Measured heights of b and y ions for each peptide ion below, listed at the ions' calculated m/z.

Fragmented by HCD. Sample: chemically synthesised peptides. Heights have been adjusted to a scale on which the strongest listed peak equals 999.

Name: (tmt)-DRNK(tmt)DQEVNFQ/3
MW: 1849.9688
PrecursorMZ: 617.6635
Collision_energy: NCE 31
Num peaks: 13
147.076 260 y1
251.153 20 b2^2+
294.145 140 y2
345.197 50 b1
408.188 30 y3
486.803 20 b4^2+
544.317 669 b5^2+
672.867 270 b7^2+
722.401 200 b8^2+
753.897 70 y10^2+
764.357 40 y6
779.423 999 b9^2+
852.957 220 b10^2+

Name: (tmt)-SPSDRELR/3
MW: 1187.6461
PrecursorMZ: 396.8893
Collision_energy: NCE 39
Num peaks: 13
175.119 889 y1
287.177 689 y4^2+
288.203 829 y2
317.202 999 b1
344.690 50 y5^2+
386.711 330 b5^2+
388.206 50 y6^2+
417.246 320 y3
436.733 460 y7^2+
451.232 300 b6^2+
501.287 180 b3
507.775 160 b7^2+
616.314 310 b4

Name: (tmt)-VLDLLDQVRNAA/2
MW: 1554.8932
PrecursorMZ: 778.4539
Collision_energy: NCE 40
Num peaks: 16
329.239 679 b1
431.236 80 y4
442.323 170 b2
530.305 80 y5
557.350 999 b3
641.390 150 b9^2+
658.363 889 y6
670.434 519 b4
698.411 70 b10^2+
783.518 330 b5
886.474 80 y8
898.545 579 b6
999.558 699 y9
1026.603 200 b7
1114.585 130 y10
1227.669 260 y11

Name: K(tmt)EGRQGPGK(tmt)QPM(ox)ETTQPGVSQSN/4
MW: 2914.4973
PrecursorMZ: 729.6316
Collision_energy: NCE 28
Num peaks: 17
133.061 40 y1
220.093 140 y2
348.151 20 y3
435.183 70 y4
508.972 30 b10^3+
590.335 20 b12^3+
633.349 40 b13^3+
667.031 40 b14^3+
688.326 170 y7
700.714 80 b15^3+
743.400 999 b16^3+
794.758 220 b18^3+
827.781 759 b19^3+
856.792 240 b20^3+
899.478 210 b21^3+
928.489 60 b22^3+
1114.597 20 b16^2+

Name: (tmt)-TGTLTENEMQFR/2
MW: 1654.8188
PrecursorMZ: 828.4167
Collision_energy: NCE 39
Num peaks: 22
175.119 999 y1
322.187 160 y2
331.218 659 b1
388.239 260 b2
450.246 120 y3
489.287 699 b3
581.286 789 y4
602.371 729 b4
703.419 450 b5
710.329 130 y5
824.372 579 y6
832.461 649 b6
946.504 480 b7
953.415 250 y7
1054.462 390 y8
1075.547 849 b8
1167.546 230 y9
1206.587 300 b9
1268.594 130 y10
1325.615 460 y11
1334.646 130 b10
1481.714 290 b11

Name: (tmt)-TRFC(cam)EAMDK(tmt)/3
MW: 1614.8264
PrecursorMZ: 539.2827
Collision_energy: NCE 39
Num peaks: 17
244.163 130 b2^2+
311.675 40 y3^2+
317.697 40 b3^2+
376.276 999 y1
397.713 50 b4^2+
462.234 310 b5^2+
491.303 569 y2
497.753 210 b6^2+
563.273 90 b7^2+
620.786 529 b8^2+
622.343 400 y3
634.387 70 b3
693.380 330 y4
822.423 70 y5
923.461 110 b5
994.498 40 b6
1240.565 50 b8

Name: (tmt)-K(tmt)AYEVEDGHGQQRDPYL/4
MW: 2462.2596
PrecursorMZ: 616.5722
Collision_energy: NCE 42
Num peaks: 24
132.102 80 y1
294.218 90 b1^2+
295.165 60 y2
329.736 130 b2^2+
392.218 50 y3
411.268 230 b3^2+
475.789 999 b4^2+
496.601 20 b9^3+
515.609 40 b10^3+
525.323 330 b5^2+
558.295 30 b11^3+
587.428 50 b1
589.845 280 b6^2+
600.981 20 b12^3+
647.358 909 b7^2+
653.015 30 b13^3+
663.346 50 y5
675.869 569 b8^2+
691.357 90 b14^3+
791.405 80 y6
919.463 50 y7
950.571 70 b4
976.485 320 y8
1170.565 30 y10

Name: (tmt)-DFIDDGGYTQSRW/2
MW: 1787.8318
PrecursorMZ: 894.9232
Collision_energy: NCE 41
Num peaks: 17
205.097 50 y1
345.197 999 b1
361.198 40 y2
448.230 40 y3
492.266 160 b2
576.289 20 y4
605.350 70 b3
677.337 20 y5
720.377 100 b4
835.404 100 b5
892.425 30 b6
949.446 100 b7
954.443 250 y8
1069.470 70 y9
1112.510 20 b8
1184.497 20 y10
1444.649 40 y12

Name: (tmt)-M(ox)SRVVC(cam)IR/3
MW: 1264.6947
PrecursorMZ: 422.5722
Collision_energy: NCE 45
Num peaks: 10
175.119 999 y1
288.203 160 y2
310.673 60 b3^2+
377.206 40 b1
401.739 290 y6^2+
445.255 200 y7^2+
448.234 470 y3
464.238 40 b2
547.302 579 y4
646.370 380 y5